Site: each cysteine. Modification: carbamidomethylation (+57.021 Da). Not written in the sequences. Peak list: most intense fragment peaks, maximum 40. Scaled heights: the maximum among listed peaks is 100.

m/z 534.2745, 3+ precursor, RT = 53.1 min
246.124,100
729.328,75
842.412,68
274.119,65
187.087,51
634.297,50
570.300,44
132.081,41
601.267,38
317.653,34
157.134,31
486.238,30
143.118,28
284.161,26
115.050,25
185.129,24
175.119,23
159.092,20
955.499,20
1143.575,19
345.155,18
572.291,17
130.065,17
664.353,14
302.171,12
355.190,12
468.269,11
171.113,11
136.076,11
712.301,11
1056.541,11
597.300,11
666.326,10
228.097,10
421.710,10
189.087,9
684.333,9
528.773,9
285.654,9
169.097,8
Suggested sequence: SWALSTLLQDSSHR (0.99)
Mods: none
Molecular formula: C69H109N21O23
Theoretical neutral mass: 1599.8005 Da
Precursor error: +0.7 ppm
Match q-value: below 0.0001
Taxon: Frankia alni
Annotation: 157.134 is AL-CO internal | 159.092 is imm. W | 175.119 is y1 | 185.129 is AL internal | 189.087 is ST internal | 246.124 is a2 | 274.119 is b2 | 284.161 is LST-H2O internal | 302.171 is LST internal | 345.155 is b3 | 421.710 is y7++ | 486.238 is y4 | 528.773 is y9++ | 572.291 is y10++ | 601.267 is y5 | 664.353 is y12++ | 712.301 is y6-NH3 | 729.328 is y6 | 842.412 is y7 | 955.499 is y8 | 1056.541 is y9 | 1143.575 is y10

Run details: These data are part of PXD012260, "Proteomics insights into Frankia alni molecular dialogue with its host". The sample was obtained from Frankia alni ACN14a. Digestion: trypsin. Mass spectrometer: Q Exactive.